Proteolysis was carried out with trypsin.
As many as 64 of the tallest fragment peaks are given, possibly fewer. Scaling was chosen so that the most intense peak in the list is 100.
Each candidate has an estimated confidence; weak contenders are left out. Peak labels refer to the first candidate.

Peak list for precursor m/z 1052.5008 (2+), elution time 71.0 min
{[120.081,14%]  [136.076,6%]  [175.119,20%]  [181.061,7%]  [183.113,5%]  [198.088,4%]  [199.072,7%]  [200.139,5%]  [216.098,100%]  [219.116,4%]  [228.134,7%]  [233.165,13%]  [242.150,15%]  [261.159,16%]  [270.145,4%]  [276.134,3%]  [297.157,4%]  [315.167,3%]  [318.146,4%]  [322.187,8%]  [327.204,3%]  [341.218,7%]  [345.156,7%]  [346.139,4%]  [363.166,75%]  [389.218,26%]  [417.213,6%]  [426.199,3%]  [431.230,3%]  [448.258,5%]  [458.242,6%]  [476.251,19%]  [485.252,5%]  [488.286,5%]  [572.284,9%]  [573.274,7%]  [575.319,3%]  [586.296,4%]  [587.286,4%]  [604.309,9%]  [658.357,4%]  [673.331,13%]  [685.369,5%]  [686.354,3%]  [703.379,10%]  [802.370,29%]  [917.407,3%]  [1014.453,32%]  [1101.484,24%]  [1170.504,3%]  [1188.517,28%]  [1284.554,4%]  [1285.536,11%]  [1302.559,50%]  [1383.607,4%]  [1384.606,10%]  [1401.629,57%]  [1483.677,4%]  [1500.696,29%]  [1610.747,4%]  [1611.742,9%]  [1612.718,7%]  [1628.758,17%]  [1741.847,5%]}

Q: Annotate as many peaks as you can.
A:
m/z 175.119: y1 +R
m/z 322.187: y2 +F
m/z 485.252: y3 +Y
m/z 572.284: y4 +S
m/z 673.331: y5 +T
m/z 802.370: y6 +E
m/z 917.407: y7 +D
m/z 1014.453: y8 +P
m/z 1101.484: y9 +S
m/z 1188.517: y10 +S
m/z 1302.559: y11 +N
m/z 1401.629: y12 +V
m/z 1500.696: y13 +V
m/z 1628.758: y14 +Q
m/z 1741.847: y15 +L
m/z 216.098: b2 +SQ
m/z 363.166: b3 +F
m/z 476.251: b4 +L
m/z 604.309: b5 +Q
m/z 703.379: b6 +V
m/z 1170.504: y10-H2O
m/z 1284.554: y11-H2O
m/z 1285.536: y11-NH3
m/z 1383.607: y12-H2O
m/z 1384.606: y12-NH3
m/z 1483.677: y13-NH3
m/z 1610.747: y14-H2O
m/z 1611.742: y14-NH3
m/z 198.088: b2-H2O
m/z 199.072: b2-NH3
m/z 345.156: b3-H2O
m/z 346.139: b3-NH3
m/z 458.242: b4-H2O
m/z 586.296: b5-H2O
m/z 587.286: b5-NH3
m/z 685.369: b6-H2O
m/z 686.354: b6-NH3
m/z 448.258: a4
m/z 200.139: int. QV-CO
m/z 228.134: int. QV
m/z 233.165: int. FL-CO
m/z 242.150: int. LQ
m/z 261.159: int. FL
m/z 276.134: int. QF
m/z 327.204: int. QVV
m/z 341.218: int. LQV
m/z 389.218: int. QFL
m/z 488.286: int. FLQV
m/z 120.081: imm(F)
m/z 136.076: imm(Y)

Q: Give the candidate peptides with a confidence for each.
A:
- SQFLQVVNSSPDETSYFR, probability 99%